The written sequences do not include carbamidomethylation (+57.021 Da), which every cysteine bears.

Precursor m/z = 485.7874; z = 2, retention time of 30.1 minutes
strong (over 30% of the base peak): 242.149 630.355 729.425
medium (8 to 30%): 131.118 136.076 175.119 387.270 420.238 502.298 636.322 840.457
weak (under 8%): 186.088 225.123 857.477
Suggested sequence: IQVQDVIR
Est. probability: 99%
Runners-up: nothing close
Molecular formula: C42H75N13O13; Calculated mass: 969.5607 Da; Precursor mass error: -0.5 ppm; Intensity explained: 78%; Cleavages seen: 6 of 7
Peak labels:
  175.119 y1
  225.123 b2-17
  242.149 b2
  387.270 y3
  420.238 y7-18^2
  502.298 y4
  630.355 y5
  729.425 y6
  840.457 y7-17
  857.477 y7

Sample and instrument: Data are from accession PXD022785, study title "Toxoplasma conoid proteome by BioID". The biological material was derived from Toxoplasma gondii RH. The sample: strain: RH Δku80 TATi; material: tachyzoites; treatment: biotin; dose: 150 µM; time: 24 h; medium: ED1 medium in human foreskin fibroblasts; extract: streptavidin pulldown. Digest: trypsin. Measurements were performed with Q Exactive as the instrument.